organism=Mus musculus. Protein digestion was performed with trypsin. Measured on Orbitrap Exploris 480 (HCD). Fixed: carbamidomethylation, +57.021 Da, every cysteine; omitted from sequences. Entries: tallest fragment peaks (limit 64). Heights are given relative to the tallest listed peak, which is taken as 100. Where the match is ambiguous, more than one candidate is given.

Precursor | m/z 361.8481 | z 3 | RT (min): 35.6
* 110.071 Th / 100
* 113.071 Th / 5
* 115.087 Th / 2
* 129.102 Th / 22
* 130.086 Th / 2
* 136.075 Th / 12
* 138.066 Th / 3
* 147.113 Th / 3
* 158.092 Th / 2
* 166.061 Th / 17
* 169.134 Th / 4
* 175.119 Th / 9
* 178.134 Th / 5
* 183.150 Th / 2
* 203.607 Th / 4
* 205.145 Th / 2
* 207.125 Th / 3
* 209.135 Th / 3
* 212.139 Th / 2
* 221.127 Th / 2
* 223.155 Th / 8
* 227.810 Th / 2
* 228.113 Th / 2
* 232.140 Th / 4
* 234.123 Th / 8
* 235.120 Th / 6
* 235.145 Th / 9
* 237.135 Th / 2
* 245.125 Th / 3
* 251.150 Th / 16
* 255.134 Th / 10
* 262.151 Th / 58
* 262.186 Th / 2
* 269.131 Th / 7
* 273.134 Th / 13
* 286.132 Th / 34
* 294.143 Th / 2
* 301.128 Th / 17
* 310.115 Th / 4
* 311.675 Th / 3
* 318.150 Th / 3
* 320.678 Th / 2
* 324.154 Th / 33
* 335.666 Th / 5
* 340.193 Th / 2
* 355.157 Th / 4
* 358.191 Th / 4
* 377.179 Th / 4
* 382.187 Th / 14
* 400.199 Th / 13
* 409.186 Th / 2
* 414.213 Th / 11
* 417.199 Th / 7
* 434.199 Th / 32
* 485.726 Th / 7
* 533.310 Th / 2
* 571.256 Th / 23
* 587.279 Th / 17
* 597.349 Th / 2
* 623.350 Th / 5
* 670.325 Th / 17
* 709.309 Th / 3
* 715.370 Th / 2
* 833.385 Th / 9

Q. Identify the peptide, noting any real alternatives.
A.
1) LHYVHGDSR - 99%

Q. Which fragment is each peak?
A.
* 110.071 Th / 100 imm. H
* 113.071 Th / 5 n/a
* 115.087 Th / 2 n/a
* 129.102 Th / 22 n/a
* 130.086 Th / 2 n/a
* 136.075 Th / 12 imm. Y
* 138.066 Th / 3 n/a
* 147.113 Th / 3 n/a
* 158.092 Th / 2 y1-NH3+
* 166.061 Th / 17 n/a
* 169.134 Th / 4 n/a
* 175.119 Th / 9 y1+
* 178.134 Th / 5 n/a
* 183.150 Th / 2 n/a
* 203.607 Th / 4 n/a
* 205.145 Th / 2 n/a
* 207.125 Th / 3 n/a
* 209.135 Th / 3 n/a
* 212.139 Th / 2 n/a
* 221.127 Th / 2 n/a
* 223.155 Th / 8 a2+
* 227.810 Th / 2 n/a
* 228.113 Th / 2 n/a
* 232.140 Th / 4 n/a
* 234.123 Th / 8 n/a
* 235.120 Th / 6 n/a
* 235.145 Th / 9 n/a
* 237.135 Th / 2 int. VH
* 245.125 Th / 3 y2-NH3+
* 251.150 Th / 16 b2+
* 255.134 Th / 10 n/a
* 262.151 Th / 58 y2+
* 262.186 Th / 2 n/a
* 269.131 Th / 7 n/a
* 273.134 Th / 13 int. HY-CO
* 286.132 Th / 34 y5++
* 294.143 Th / 2 n/a
* 301.128 Th / 17 int. HY
* 310.115 Th / 4 int. HGD
* 311.675 Th / 3 n/a
* 318.150 Th / 3 n/a
* 320.678 Th / 2 n/a
* 324.154 Th / 33 y8+++
* 335.666 Th / 5 y6++
* 340.193 Th / 2 n/a
* 355.157 Th / 4 n/a
* 358.191 Th / 4 n/a
* 377.179 Th / 4 y3+
* 382.187 Th / 14 n/a
* 400.199 Th / 13 int. HYV
* 409.186 Th / 2 n/a
* 414.213 Th / 11 b3+
* 417.199 Th / 7 y7++
* 434.199 Th / 32 y4+
* 485.726 Th / 7 y8++
* 533.310 Th / 2 n/a
* 571.256 Th / 23 y5+
* 587.279 Th / 17 n/a
* 597.349 Th / 2 n/a
* 623.350 Th / 5 n/a
* 670.325 Th / 17 y6+
* 709.309 Th / 3 n/a
* 715.370 Th / 2 n/a
* 833.385 Th / 9 y7+